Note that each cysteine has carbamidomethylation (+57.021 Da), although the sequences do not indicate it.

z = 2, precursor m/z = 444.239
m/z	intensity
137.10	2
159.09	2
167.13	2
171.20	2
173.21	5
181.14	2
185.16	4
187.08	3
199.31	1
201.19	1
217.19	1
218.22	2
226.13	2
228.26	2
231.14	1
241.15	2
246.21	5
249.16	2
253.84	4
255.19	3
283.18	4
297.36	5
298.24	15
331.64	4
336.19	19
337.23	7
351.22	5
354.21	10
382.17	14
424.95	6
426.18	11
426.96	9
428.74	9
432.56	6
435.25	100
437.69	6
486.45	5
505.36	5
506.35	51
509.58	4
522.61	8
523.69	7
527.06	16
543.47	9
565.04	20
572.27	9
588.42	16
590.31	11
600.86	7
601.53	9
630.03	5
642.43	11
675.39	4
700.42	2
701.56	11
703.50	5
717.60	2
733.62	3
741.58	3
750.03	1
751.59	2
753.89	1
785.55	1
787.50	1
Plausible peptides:
#1 DALYQAAK(+8): 80%
#2 none of these: 20%
Fragment ions:
297.36 → y3
588.42 → y5
701.56 → y6
187.08 → b2
733.62 → b7
137.10 → y1-H2O
435.25 → precursor-H2O²⁺

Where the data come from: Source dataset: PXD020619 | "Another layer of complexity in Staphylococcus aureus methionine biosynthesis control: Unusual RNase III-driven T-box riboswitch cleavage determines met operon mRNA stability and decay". Source organism: Staphylococcus aureus subsp. aureus str. Newman. Conditions of this sample: strain: Newman; material: cells; medium: chemically defined medium without methionine; treatment: methionine addition after methionine deprivation; dose: 10 mM methionine. For digestion, trypsin was used. Fragment m/z values are accurate only to about 0.5.